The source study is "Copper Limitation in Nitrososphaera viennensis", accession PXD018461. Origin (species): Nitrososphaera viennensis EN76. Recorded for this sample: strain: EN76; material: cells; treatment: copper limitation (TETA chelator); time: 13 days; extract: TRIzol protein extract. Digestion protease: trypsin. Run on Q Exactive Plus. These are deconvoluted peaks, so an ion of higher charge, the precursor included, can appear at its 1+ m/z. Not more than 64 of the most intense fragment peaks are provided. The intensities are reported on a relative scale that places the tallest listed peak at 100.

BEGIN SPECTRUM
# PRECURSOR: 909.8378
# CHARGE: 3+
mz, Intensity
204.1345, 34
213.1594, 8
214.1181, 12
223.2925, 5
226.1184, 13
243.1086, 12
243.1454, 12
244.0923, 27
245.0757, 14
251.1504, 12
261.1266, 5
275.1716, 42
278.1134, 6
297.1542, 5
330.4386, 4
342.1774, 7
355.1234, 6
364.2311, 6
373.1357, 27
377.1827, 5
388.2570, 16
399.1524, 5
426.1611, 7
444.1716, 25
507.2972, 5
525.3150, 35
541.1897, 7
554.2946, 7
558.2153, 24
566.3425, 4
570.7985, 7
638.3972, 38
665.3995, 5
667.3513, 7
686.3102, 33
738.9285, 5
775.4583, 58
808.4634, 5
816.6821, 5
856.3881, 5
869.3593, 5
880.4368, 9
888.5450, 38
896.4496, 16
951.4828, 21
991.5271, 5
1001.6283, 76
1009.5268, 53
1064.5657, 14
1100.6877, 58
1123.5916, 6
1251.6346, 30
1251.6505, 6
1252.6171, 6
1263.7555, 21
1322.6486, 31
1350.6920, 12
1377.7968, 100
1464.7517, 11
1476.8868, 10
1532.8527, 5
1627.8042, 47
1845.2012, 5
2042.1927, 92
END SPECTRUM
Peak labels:
m/z 204.13: y2 +GK
m/z 275.17: y3 +A
m/z 388.26: y4 +L
m/z 525.32: y5 +H
m/z 638.40: y6 +L
m/z 775.46: y7 +H
m/z 888.55: y8 +L
m/z 1001.63: y9 +L
m/z 1100.69: y10 +V
m/z 1263.76: y11 +Y
m/z 1377.80: y12 +N
m/z 1476.89: y13 +V
m/z 738.93: y13^2
m/z 2042.19: y18
m/z 244.09: b3 +AGD
m/z 373.14: b4 +E
m/z 444.17: b5 +A
m/z 558.22: b6 +N
m/z 686.31: b7 +K
m/z 896.45: b9 +PL
m/z 1009.53: b10 +L
m/z 1123.59: b11 +N
m/z 1251.63: b12 +Q
m/z 1350.69: b13 +V
m/z 1464.75: b14 +N
m/z 1627.80: b15 +Y
m/z 355.12: b4-18
m/z 426.16: b5-18
m/z 541.19: b6-17
m/z 991.53: b10-18
m/z 667.35: b13-17^2
m/z 213.16: int VL
m/z 214.12: int VN
m/z 243.11: int NQ
m/z 243.15: int NK
m/z 245.08: int DE
m/z 251.15: int LH
m/z 278.11: int NY
m/z 342.18: int NQV
m/z 377.18: int VNY
m/z 665.40: int PLLNQV
Peptide candidates: {"AGDEANKPLLNQVNYVLLHLHLAGK": "secure"}
Theoretical neutral mass: 2726.4868 Da | Error: +1.8 ppm | Share of listed intensity explained: 85% | Bond coverage: 20 of 24 | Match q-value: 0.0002 | Measured neutral mass: 2726.492 Da | Residues whose order the peaks leave open: A1-D3, P8-L9, G24-K25